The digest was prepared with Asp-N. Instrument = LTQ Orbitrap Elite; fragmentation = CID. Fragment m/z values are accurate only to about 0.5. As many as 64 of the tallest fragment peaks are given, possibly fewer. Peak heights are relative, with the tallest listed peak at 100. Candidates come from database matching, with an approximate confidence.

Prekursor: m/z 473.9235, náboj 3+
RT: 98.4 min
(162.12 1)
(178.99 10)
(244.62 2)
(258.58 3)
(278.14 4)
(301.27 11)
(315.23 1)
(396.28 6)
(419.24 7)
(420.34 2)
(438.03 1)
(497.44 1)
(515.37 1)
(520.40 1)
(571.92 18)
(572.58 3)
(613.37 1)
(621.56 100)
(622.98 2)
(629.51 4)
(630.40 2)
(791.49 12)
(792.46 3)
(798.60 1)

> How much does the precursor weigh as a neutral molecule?
Multiplying (m/z − 1.00728) by 3 gives a neutral mass of 1418.749 Da.

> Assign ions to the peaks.
621.56: b10++ | 571.92: b9++ | 791.49: y6 | 178.99: y1 | 419.24: b3 | 396.28: y6++ | 629.51: b5 | 278.14: y2 | 258.58: b4++ | 792.46: y6 isotope | 630.40: b5 isotope | 420.34: b3 isotope

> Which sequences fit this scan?
1. DRFPIPRFIVC[Carbamidomethyl]	99%

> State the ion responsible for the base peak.
That's b10++ at m/z 621.56, in other words the first 10 residues (DRFPIPRFIV), charge 2+.

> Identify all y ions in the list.
y1, y2 and y6.

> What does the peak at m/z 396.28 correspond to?
At m/z 396.28: y6++, corresponding to the last 6 residues (PRFIVC), charge 2+.